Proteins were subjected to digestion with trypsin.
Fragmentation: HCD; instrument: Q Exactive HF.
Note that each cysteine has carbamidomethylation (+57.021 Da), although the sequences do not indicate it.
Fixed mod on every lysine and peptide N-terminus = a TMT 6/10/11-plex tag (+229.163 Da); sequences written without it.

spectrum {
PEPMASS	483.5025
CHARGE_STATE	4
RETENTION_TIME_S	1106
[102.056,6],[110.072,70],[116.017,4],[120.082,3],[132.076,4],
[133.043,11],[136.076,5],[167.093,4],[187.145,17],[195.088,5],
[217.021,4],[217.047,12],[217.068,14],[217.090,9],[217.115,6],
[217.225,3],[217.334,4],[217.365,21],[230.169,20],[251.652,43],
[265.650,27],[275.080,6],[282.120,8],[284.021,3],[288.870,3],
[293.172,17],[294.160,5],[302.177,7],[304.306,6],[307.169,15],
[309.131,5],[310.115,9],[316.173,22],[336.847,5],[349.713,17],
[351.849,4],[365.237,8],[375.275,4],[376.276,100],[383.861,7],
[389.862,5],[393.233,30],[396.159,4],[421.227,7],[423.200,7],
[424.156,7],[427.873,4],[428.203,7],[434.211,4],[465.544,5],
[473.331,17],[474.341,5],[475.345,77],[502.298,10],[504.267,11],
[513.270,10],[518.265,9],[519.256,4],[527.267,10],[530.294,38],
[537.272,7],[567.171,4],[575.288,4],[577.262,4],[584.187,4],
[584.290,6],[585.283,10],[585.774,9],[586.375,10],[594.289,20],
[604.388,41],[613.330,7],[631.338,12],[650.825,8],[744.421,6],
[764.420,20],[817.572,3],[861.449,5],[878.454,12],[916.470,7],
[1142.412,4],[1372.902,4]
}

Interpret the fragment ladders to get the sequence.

Charge 4+ and m/z 483.5025 put the neutral mass of the precursor at 1929.981 Da.

y-ion ladder, read starting at the C-terminus, from H2O plus a proton (19.018):
y1 376.276: +357.258 = K(+229.16)
y2 475.345: +99.069 = V
y3 604.388: +129.043 = E
y4 764.420: +160.032 = C(+57.02)
y5 878.454: +114.034 = N
Remaining mass between the last y ion and MH+: 1052.53 = a gap, not read here

Here is the b series, read from the N-terminus and starting from a proton (1.007):
b1 393.233: +392.226 = Y with the terminal +229.16
b2 530.294: +137.061 = H
b3 631.338: +101.044 = T
b4 744.421: +113.083 = L/I
b6 916.470: +172.049 = a gap that may be D + G (this step gives no order)

Across the two ladders, b 916.470 to the complement of y 878.454: 137.07 = H

Reading, N- to C-terminus: YHTL<172.049>HNCEVK (unresolved stretches are given as masses). I and L are not distinguished.

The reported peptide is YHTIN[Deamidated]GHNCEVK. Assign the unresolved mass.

172.049 = N[Deamidated]G (calculated 172.048)
Total: 1929.977 Da calculated, 1929.981 Da from the precursor.

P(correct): 95%
Fragment ions:
376.276 y1
475.345 y2
110.072 H immonium
604.388 y3
530.294 b2
393.233 b1
265.650 b2++
316.173 b3++
230.169 tag ion
594.289 y8++
764.420 y4
307.169 b3-H2O++
878.454 y5
631.338 b3
133.043 C(cam) immonium
527.267 b7++
585.283 y8-H2O++
586.375 y3-H2O
502.298 a2
310.115 internal N[Deamidated]GH
585.774 y8-NH3++
518.265 b7-H2O++
650.825 y9++
365.237 a1
421.227 b5-H2O++
423.200 internal IN[Deamidated]GH
424.156 internal N[Deamidated]GHN
916.470 b6
613.330 b3-H2O
102.056 E immonium
275.080 internal NC
584.290 b8++
744.421 b4
389.862 b8+++
136.076 Y immonium
309.131 internal GHN
195.088 internal GH
575.288 b8-H2O++
351.849 b7+++
167.093 internal GH-CO